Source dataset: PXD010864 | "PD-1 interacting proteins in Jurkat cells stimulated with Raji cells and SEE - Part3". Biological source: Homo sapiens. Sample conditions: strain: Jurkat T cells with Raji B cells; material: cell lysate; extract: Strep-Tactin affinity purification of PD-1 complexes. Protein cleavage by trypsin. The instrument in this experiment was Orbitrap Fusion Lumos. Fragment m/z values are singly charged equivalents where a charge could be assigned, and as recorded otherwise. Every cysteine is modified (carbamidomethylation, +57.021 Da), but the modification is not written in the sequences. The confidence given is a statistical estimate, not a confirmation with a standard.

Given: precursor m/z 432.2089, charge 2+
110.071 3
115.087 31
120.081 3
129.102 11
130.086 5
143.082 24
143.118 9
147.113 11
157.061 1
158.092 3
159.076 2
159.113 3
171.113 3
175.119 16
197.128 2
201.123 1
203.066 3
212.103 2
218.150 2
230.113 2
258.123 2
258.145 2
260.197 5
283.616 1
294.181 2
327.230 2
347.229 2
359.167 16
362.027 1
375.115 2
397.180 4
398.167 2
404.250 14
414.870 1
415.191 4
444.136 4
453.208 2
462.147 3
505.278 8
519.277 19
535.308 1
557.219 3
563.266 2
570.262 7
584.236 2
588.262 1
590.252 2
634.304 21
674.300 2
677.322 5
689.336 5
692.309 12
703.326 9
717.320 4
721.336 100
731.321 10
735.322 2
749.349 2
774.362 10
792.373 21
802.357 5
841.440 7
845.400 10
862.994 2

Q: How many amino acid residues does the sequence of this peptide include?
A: Residue count: 9.

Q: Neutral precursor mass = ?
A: 862.403 Da, which is the difference m/z − 1.00728 multiplied by 2.

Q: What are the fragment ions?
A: y1 +K = 147.113, y2 +L = 260.197, y3 +S = 347.229, y4 +G = 404.250, y5 +D = 519.277, y6 +D = 634.304, y7 +S = 721.336, y8 +A = 792.373, b2 +AA = 143.082, b3 +S = 230.113, y1-H2O = 129.102, y1-NH3 = 130.086, y7-H2O = 703.326, y8-H2O = 774.362, b3-H2O = 212.103, a2 = 115.087, int AS = 159.076, int SL = 201.123, int SD = 203.066, int GSL = 258.145, int SDDG = 375.115

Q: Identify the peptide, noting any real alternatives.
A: AASDDGSLK (0.99)

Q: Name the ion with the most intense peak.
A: Ion y7 is the peak at m/z 721.336: the last 7 residues (SDDGSLK), charge 1+.

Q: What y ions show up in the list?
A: y1, y2, y3, y4, y5, y6, y7 and y8.